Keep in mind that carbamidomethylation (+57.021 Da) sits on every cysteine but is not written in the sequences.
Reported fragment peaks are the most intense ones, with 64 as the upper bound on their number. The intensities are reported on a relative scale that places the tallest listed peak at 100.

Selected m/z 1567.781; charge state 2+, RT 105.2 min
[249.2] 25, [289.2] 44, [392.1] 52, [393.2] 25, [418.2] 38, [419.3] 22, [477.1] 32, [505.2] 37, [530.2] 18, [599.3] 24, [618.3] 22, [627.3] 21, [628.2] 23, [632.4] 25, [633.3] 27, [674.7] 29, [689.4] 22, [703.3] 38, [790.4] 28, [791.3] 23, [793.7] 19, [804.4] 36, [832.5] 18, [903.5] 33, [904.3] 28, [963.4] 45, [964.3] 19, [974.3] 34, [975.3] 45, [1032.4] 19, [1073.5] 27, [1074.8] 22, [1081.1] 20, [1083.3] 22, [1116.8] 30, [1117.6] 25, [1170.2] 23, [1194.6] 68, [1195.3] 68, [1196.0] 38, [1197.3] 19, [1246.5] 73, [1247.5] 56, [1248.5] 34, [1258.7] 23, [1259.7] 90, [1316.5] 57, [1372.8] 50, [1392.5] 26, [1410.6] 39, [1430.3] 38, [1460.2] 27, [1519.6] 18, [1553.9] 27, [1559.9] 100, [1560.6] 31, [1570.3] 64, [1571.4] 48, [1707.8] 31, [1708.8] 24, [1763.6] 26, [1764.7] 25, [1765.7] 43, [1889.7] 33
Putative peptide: YIDLLEGVAVNALGHCYPSVMEATIEAAK, probability 99%
Elemental formula: C139H220N34O44S2
Monoisotopic mass: 3133.5464 Da
Backbone bonds with an ion: 16 of 28
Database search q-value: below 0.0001
Protein match: Acetylornithine aminotransferase (argD, D6GTY0)
Position in protein: 46-74
Measured neutral mass: 3133.547 Da
Order not shown by the fragments: Y1-D3, N11-A12, L13-Y17, P18-V20, T24-I25, A27-K29
Fragment matches:
[249.2] 25 = a2, [289.2] 44 = y3, [392.1] 52 = b3, [393.2] 25 = ?, [418.2] 38 = y4, [419.3] 22 = ?, [477.1] 32 = ?, [505.2] 37 = b4, [530.2] 18 = ?, [599.3] 24 = ?, [618.3] 22 = b5, [627.3] 21 = ?, [628.2] 23 = ?, [632.4] 25 = y6, [633.3] 27 = ?, [674.7] 29 = ?, [689.4] 22 = ?, [703.3] 38 = y7, [790.4] 28 = ?, [791.3] 23 = ?, [793.7] 19 = ?, [804.4] 36 = b7, [832.5] 18 = y8, [903.5] 33 = b8, [904.3] 28 = ?, [963.4] 45 = y9, [964.3] 19 = y9+i, [974.3] 34 = b9 or y18^2, [975.3] 45 = ?, [1032.4] 19 = ?, [1073.5] 27 = b10, [1074.8] 22 = ?, [1081.1] 20 = y20^2, [1083.3] 22 = ?, [1116.8] 30 = y21^2, [1117.6] 25 = ?, [1170.2] 23 = ?, [1194.6] 68 = y23^2, [1195.3] 68 = ?, [1196.0] 38 = ?, [1197.3] 19 = ?, [1246.5] 73 = y12, [1247.5] 56 = y12+i, [1248.5] 34 = ?, [1258.7] 23 = b12, [1259.7] 90 = ?, [1316.5] 57 = ?, [1372.8] 50 = ?, [1392.5] 26 = y13-17, [1410.6] 39 = ?, [1430.3] 38 = ?, [1460.2] 27 = ?, [1519.6] 18 = ?, [1553.9] 27 = ?, [1559.9] 100 = ?, [1560.6] 31 = ?, [1570.3] 64 = ?, [1571.4] 48 = ?, [1707.8] 31 = b16-18, [1708.8] 24 = ?, [1763.6] 26 = ?, [1764.7] 25 = ?, [1765.7] 43 = ?, [1889.7] 33 = ?

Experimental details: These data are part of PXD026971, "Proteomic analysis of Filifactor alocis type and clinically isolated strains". The sample was obtained from Filifactor alocis. Sample details: material: cells; medium: fastidious anaerobe agar; time: 3 days; extract: tryptic digest (PreOmics iST). Proteins were subjected to digestion with trypsin. Recorded with HCD fragmentation (instrument: Orbitrap Fusion). Fragment m/z values are accurate only to about 0.5.